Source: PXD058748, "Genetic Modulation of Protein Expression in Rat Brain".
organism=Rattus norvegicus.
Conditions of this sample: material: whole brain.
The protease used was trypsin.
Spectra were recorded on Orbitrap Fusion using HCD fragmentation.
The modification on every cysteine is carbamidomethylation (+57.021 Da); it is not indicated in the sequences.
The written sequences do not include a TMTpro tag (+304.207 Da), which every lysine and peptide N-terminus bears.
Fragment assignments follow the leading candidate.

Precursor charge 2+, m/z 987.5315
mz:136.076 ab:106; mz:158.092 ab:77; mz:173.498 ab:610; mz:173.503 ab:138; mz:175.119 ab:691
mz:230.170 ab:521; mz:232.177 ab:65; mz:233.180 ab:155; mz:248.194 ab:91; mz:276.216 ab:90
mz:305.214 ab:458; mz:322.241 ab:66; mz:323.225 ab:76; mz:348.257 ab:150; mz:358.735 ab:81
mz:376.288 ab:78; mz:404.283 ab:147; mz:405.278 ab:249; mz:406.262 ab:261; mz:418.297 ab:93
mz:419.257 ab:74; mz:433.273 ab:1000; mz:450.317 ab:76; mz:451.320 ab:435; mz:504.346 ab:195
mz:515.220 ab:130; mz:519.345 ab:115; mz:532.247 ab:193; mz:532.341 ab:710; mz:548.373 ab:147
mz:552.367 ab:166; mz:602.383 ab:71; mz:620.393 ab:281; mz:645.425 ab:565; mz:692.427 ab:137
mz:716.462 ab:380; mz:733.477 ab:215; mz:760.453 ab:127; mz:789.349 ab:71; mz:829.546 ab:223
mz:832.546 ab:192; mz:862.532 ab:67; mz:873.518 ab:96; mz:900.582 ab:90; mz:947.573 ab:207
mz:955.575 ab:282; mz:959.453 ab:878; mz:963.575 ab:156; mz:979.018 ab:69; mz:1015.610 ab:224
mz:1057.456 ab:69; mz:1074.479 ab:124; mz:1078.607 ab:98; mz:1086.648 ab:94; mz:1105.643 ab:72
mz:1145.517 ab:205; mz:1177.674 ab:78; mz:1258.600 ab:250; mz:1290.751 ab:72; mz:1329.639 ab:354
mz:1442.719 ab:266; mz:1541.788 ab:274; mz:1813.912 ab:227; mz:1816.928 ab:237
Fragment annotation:
ion	m/z
y1	175.119
y4	532.247
y6	789.349
y8	959.453
y9	1074.479
y10	1145.517
y11	1258.600
y12	1329.639
y13	1442.719
y14	1541.788
b1	433.273
b2	532.341
b3	645.425
b4	716.462
b5	829.546
b6	900.582
b7	1015.610
b8	1086.648
y1-NH3	158.092
y4-NH3	515.220
y9-NH3	1057.456
a1	405.278
a2	504.346
prec-NH3^2	979.018
cleaved tag	305.214
Candidate: QVIALADAVQENQDR
Confidence: near certain, 99%
Runners-up: none close
Formula: C77[13C]7H141N23[15N]2O29 | Monoisotopic mass: 1973.0503 Da | Precursor mass error: -0.9 ppm | Bond coverage: 11 of 14 | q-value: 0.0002